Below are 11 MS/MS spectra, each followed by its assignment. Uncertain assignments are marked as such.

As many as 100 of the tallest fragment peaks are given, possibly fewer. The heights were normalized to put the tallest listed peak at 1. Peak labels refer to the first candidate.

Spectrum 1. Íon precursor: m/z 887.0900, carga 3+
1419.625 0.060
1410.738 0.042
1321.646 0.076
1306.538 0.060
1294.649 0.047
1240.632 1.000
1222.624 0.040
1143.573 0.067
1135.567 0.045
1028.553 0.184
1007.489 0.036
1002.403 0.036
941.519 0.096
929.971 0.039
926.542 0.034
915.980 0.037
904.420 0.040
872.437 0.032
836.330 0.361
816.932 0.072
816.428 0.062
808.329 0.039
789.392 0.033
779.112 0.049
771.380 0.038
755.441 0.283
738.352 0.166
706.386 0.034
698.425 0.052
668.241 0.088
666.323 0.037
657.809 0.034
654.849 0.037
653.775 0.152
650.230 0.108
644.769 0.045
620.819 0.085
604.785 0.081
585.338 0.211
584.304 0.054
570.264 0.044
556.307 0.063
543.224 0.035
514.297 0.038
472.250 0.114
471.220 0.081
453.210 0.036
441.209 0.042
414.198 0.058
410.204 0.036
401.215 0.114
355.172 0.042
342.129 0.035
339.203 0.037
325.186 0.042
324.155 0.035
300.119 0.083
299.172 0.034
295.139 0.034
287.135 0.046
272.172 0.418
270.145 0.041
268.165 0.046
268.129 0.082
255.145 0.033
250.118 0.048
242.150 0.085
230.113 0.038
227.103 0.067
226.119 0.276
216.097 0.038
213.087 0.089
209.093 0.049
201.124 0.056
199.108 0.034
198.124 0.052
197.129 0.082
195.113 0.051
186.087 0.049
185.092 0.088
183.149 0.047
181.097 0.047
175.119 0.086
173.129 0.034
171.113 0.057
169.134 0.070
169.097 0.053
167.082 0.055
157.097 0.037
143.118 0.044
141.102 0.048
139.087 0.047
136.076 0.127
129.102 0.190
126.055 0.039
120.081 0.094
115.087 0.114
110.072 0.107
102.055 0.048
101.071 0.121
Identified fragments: imm. Q at 101.07; imm. E at 102.06; internal-PA-CO at 141.10; internal-GL-CO at 143.12; internal-PS-CO at 157.10; internal-PS-H2O at 167.08; internal-PA at 169.10; internal-GL at 171.11; y1 at 175.12; internal-TP-H2O at 181.10; internal-PS at 185.09; internal-QG at 186.09; internal-TP at 199.11; internal-EP-H2O at 209.09; internal-PD at 213.09; internal-NT at 216.10; internal-EP at 227.10; internal-TQ at 230.11; y2-NH3 at 255.15; internal-GLP at 268.17; internal-TPA at 270.15; y2 at 272.17; internal-TQG at 287.14; internal-QGL at 299.17; internal-PDS at 300.12; b3-H3PO4 at 355.17; y3 at 401.22; internal-PSTQ at 414.20; internal-PSTQG at 471.22; y4 at 472.25; internal-PDSWG at 543.22; b5-H3PO4 at 570.26; internal-PSTQGL at 584.30; y5 at 585.34; b12-H3PO4(2+) at 604.79; y11(2+) at 620.82; b12-H2O(2+) at 644.77; b5-H2O at 650.23; b12(2+) at 653.78; b5 at 668.24; y6 at 698.43; b7-H3PO4 at 738.35; y7 at 755.44; a7 at 808.33; b7 at 836.33; y8 at 941.52; b9-H2O at 1002.40; y9 at 1028.55; y10 at 1143.57; y11-H2O at 1222.62; y11 at 1240.63; b12 at 1306.54; b13-H3PO4 at 1321.65; y13 at 1410.74; b13 at 1419.63
Top candidate: RES[+79.9663]NTPAPSTQGLPDSWGIIAEPR, probability 70%; alternatively RESNT[+79.9663]PAPSTQGLPDSWGIIAEPR, probability 30%
Localization is not certain.
From protein: Insulin receptor substrate 4 (IRS4, O14654)
Organism: Homo sapiens

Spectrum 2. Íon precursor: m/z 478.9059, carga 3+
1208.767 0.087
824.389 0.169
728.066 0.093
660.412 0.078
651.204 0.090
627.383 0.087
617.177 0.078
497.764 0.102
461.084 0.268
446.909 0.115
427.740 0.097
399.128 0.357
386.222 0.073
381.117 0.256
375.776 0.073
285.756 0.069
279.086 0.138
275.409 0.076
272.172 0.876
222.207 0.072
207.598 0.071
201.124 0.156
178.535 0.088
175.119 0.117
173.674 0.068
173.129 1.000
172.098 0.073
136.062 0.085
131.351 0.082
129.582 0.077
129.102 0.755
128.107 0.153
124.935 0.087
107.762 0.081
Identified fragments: no ion series assigned
Top candidate: no peptide assigned

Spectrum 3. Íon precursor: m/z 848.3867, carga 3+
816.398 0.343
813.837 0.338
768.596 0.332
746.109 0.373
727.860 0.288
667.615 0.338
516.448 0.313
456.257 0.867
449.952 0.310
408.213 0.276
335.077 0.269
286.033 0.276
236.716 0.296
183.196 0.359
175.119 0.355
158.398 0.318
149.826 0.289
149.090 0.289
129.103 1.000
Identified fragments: no ion series assigned
Top candidate: not identified

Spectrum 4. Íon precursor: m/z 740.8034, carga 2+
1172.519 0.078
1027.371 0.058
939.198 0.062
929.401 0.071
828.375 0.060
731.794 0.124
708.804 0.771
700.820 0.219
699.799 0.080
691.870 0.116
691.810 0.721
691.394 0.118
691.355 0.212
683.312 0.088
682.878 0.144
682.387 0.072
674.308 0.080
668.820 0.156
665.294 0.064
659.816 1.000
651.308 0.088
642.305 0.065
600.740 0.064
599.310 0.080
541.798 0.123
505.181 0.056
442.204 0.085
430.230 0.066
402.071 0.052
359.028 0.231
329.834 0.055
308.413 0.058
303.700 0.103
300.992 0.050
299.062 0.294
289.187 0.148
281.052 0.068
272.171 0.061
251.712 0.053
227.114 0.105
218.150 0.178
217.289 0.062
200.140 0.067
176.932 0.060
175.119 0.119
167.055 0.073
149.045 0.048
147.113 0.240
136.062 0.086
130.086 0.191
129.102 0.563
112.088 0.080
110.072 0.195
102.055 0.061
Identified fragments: no ion series assigned
Top candidate: unknown

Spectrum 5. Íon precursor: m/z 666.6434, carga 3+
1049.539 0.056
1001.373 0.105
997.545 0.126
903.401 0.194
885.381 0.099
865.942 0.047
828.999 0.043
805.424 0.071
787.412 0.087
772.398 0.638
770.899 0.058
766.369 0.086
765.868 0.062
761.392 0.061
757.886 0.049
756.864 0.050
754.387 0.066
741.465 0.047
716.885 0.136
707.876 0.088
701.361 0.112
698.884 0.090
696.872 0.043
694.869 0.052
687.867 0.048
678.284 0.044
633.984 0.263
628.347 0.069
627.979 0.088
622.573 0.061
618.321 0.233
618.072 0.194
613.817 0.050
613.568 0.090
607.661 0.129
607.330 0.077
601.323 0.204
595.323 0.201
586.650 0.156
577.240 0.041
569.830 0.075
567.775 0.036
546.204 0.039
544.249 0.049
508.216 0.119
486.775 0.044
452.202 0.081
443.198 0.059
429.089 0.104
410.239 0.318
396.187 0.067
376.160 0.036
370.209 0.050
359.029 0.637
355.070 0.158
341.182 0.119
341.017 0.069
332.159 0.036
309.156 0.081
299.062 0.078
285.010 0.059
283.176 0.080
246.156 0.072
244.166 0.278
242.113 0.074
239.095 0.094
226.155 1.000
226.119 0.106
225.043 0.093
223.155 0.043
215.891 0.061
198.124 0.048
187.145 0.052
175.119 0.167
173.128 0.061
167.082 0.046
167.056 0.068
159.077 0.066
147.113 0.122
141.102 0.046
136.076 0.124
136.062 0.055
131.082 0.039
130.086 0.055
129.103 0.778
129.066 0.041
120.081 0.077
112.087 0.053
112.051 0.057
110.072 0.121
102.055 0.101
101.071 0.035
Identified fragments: imm. Q at 101.07; imm. F at 120.08; y1-H2O at 129.10; y1-NH3 at 130.09; y1 at 147.11; y2-H2O at 226.16; b3 at 242.11; y2 at 244.17; internal-GPK at 283.18; internal-PFS at 332.16; b4 at 370.21; y4-H3PO4 at 410.24; y8-H3PO4(2+) at 452.20; y4 at 508.22; y5-H3PO4 at 577.24; internal-PKPFSA at 628.35; parent-H3PO4(3+) at 633.98; y6-H3PO4 at 678.28; b14-H3PO4(2+) at 696.87; b7 at 701.36; b8-H2O at 754.39; y14-H3PO4(2+) at 765.87; y14-H3PO4(2+) isotope at 766.37; b8 at 772.40; y8-H3PO4 at 903.40; b10 at 997.55; y8 at 1001.37
Top candidate: SGPKPFSAPKPQTS[+79.9663]PS[+79.9663]PK, probability 95%
Formula: C83H134N22O31P2
Precursor error: +1.2 ppm
From protein: Adenylyl cyclase-associated protein 1 (CAP1, Q01518)
Organism: Homo sapiens
Order not shown by the fragments: S1-P3, P5-S7, P9-K10, P11-S14, P15-S16

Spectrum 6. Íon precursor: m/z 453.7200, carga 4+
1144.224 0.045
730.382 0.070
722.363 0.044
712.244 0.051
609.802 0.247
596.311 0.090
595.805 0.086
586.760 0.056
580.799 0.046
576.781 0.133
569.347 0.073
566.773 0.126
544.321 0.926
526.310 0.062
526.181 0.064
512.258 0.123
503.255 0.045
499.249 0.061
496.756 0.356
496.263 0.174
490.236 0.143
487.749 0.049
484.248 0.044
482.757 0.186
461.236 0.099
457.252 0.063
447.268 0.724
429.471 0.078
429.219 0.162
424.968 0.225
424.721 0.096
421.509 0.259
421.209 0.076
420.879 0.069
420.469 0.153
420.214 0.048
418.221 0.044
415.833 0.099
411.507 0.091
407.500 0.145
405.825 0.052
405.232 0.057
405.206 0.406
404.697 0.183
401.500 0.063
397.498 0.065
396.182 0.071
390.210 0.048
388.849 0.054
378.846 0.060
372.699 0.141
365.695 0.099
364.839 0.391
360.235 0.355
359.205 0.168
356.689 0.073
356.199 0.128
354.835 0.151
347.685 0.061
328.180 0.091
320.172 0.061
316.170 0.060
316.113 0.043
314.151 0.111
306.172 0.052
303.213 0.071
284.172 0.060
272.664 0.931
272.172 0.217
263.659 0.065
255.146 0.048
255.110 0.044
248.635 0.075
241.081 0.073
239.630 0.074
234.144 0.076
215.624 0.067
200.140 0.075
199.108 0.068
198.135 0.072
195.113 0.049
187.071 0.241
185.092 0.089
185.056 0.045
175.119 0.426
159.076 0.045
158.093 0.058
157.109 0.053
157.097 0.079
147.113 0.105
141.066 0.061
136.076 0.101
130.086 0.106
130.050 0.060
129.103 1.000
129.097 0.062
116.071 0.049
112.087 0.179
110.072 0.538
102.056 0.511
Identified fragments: imm. E at 102.06; imm. R-NH3 at 112.09; y1-H2O at 157.11; y1-NH3 at 158.09; y1 at 175.12; b2 at 200.14; y4-NH3(2+) at 215.62; y5-H2O(2+) at 263.66; y5(2+) at 272.66; y2 at 303.21; internal-EEG at 316.11; y6-H2O(2+) at 328.18; y7-H2O(2+) at 356.69; y3 at 360.24; y7(2+) at 365.70; y8-H2O(2+) at 421.21; y4 at 447.27; y5-H2O at 526.31; y5 at 544.32; y11-H3PO4(2+) at 586.76; y7 at 730.38
Top candidate: AKKLTS[+79.9663]DEEGEPSGKR, probability 70%; alternatively AKKLT[+79.9663]SDEEGEPSGKR, probability 30%
Localization is not certain.
From protein: RNA polymerase-associated protein LEO1 (LEO1, Q8WVC0)
Organism: Homo sapiens

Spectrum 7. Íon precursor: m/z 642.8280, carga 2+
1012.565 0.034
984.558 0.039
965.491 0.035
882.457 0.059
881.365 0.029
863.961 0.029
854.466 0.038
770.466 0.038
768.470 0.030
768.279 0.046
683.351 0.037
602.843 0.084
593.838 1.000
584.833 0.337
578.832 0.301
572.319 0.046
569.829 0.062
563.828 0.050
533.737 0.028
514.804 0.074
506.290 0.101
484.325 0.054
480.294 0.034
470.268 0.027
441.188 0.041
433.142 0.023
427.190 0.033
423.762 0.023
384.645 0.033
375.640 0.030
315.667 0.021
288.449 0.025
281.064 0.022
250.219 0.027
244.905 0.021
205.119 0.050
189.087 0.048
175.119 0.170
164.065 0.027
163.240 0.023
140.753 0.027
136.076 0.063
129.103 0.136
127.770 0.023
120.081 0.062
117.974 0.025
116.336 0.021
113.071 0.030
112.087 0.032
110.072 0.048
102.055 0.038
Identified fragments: no ion series assigned
Top candidate: not identified

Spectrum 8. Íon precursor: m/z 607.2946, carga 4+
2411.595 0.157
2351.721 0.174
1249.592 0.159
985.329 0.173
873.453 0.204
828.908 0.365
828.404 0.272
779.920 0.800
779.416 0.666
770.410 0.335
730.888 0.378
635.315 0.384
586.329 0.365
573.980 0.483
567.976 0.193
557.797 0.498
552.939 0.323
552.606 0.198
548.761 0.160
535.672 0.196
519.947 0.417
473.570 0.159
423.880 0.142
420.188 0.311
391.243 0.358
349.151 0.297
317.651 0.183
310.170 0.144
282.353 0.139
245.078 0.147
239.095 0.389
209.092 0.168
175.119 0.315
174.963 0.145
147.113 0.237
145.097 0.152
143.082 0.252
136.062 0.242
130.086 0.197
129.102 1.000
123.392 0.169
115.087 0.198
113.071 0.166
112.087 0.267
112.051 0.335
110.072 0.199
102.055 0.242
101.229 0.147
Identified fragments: no ion series assigned
Top candidate: not identified

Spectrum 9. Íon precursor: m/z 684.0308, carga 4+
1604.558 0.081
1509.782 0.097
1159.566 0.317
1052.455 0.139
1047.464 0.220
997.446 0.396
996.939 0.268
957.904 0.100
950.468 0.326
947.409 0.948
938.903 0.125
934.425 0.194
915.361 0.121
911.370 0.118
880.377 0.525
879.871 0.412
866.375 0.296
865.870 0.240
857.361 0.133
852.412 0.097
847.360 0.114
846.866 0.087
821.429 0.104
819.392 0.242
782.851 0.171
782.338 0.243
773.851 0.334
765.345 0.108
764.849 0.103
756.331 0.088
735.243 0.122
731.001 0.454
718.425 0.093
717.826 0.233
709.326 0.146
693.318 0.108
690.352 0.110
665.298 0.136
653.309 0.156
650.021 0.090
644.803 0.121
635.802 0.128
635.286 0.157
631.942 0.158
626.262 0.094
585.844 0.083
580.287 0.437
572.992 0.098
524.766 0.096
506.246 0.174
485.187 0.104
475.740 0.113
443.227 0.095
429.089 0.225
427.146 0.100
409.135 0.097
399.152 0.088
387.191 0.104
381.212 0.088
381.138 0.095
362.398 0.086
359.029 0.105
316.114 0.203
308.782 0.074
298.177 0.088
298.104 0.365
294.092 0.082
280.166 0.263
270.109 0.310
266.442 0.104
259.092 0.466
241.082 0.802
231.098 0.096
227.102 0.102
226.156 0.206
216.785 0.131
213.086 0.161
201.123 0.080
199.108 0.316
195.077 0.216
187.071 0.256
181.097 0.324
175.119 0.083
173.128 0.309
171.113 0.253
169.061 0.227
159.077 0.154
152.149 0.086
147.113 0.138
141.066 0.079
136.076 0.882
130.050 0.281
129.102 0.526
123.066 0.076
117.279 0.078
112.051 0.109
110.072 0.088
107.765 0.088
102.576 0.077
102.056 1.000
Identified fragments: a1 at 102.06; imm. Y at 136.08; a2 at 159.08; b2-H2O at 169.06; b2 at 187.07; internal-PTV-H2O at 280.17; b3-H2O at 298.10; internal-PTV at 298.18; b3 at 316.11; y10(3+) at 387.19; b4-H2O at 427.15; internal-EEEP at 485.19; y10(2+) at 580.29; y11-H2O(2+) at 635.80; y11(2+) at 644.80; y6 at 690.35; y12(2+) at 709.33; y13-H2O(2+) at 764.85; y13-NH3(2+) at 765.35; y13(2+) at 773.85; y7 at 819.39; y15-H3PO4(2+) at 865.87; y15-H3PO4(2+) isotope at 866.38; y8 at 934.43; y16-H3PO4(2+) at 947.41; y17-H3PO4(2+) at 996.94; y17-H3PO4(2+) isotope at 997.45; y18-H3PO4(2+) at 1047.46; y10 at 1159.57
Top candidate: EGEEPTVYS[+79.9663]DEEEPKDESARKND, probability 99%
Formula: C108H166N29O52P
Precursor error: -1.2 ppm
From protein: Membrane-associated progesterone receptor component 1 (PGRMC1, O00264)
Organism: Homo sapiens
Order not shown by the fragments: E1-G2, E4-D10, P14-K15, S18-D23

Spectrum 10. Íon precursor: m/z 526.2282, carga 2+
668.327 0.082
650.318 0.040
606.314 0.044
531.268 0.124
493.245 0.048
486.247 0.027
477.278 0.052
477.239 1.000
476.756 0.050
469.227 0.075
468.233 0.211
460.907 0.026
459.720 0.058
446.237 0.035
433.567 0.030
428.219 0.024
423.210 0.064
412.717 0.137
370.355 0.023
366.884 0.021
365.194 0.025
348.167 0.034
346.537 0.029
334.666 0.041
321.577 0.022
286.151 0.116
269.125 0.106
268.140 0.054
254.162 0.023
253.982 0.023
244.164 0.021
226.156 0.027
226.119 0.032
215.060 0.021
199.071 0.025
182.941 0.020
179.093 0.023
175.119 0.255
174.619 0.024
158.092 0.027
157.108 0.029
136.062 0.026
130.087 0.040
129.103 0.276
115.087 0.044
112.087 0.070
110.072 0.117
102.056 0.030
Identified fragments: no ion series assigned
Top candidate: no peptide assigned

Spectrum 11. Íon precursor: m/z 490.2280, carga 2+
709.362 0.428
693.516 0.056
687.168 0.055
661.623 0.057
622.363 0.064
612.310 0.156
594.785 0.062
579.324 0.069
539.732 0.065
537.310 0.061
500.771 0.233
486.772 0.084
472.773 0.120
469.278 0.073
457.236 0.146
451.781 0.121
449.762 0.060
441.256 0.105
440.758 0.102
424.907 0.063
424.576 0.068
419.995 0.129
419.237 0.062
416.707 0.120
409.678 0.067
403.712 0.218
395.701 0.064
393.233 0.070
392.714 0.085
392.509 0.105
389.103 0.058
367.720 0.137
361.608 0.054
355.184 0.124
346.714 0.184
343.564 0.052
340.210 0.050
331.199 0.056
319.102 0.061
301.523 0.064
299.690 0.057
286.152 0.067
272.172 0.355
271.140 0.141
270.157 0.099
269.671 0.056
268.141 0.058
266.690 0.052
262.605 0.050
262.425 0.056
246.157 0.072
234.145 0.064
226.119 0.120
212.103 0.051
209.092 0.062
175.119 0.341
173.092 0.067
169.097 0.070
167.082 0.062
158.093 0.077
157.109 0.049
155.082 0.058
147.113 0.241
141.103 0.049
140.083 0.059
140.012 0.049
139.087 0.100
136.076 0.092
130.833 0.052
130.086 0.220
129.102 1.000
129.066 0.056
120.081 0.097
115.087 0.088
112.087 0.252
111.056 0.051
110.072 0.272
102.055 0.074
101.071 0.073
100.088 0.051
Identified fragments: no ion series assigned
Top candidate: no reliable match

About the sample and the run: Source species: Homo sapiens. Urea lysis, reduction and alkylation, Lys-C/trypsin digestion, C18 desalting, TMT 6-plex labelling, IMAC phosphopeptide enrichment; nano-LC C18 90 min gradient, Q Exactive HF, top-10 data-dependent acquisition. MS instrument: Q Exactive HF.